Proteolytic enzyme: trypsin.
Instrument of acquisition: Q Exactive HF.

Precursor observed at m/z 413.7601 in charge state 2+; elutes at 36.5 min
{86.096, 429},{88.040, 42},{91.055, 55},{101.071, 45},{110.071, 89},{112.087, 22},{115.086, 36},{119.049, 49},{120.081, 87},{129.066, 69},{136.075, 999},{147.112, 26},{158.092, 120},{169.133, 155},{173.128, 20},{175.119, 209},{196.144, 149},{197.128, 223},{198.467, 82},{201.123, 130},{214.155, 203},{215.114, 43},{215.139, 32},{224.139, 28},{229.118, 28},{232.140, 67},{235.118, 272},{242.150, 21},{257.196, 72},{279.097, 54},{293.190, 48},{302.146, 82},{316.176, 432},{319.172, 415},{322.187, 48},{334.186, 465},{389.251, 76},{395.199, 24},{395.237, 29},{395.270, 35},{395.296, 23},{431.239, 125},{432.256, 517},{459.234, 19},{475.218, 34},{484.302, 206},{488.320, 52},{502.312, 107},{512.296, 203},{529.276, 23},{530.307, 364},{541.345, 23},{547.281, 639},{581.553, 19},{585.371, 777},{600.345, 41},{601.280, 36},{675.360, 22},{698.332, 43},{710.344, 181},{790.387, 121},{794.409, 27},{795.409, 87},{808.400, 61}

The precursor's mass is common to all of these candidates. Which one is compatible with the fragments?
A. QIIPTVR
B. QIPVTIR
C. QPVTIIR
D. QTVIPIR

Answer: B (QIPVTIR). Matched b and y ions stand at 4 for A, 6 for B, 1 for C and 1 for D.

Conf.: high
Peaks accounted for: 86.096 imm. L/I; 101.071 a1; 112.087 imm. R-NH3; 158.092 y1-NH3; 175.119 y1; 214.155 a2; 224.139 b2-H2O; 242.150 b2; 293.190 y5^2+; 389.251 y3; 488.320 y4; 585.371 y5
Another precursor seems to contribute: HPVPVYDISGR, 3+, precursor 413.89. Ions: 232.140 y2; 235.118 b2; 319.172 y3; 334.186 b3; 431.239 b4; 432.256 y4; 530.307 b5; 547.281 y5; 710.344 y6; 808.400 b7